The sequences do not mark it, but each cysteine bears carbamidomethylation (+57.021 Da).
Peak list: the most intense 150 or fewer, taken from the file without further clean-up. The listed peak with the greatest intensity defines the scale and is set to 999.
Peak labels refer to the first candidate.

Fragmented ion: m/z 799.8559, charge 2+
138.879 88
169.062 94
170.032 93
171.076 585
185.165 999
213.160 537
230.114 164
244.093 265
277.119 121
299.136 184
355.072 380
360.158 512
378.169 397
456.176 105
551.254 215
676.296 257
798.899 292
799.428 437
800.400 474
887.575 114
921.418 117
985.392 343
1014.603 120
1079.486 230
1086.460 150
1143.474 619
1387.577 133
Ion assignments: y5 (551.254), y9 (985.392), y10 (1086.460), y11 (1143.474), b2 (213.160), y8-17(2+) (456.176), a2 (185.165), int. DQ (244.093)
Leading candidate: VIDQGTGETM[Oxidation]GDMTK [very likely, 85%]; alternatively none of these [long shot, 15%]
Modified residues: oxidation on M10; Calculated monoisotopic mass: 1597.6964 Da; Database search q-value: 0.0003

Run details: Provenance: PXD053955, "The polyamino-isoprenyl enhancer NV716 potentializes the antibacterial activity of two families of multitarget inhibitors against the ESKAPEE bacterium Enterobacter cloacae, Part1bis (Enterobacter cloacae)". Organism(s): Enterobacter cloacae. Digestion of the proteins employed trypsin. Measured on Q Exactive Plus. Fragments with a clear isotope pattern were recalculated as singly charged ions.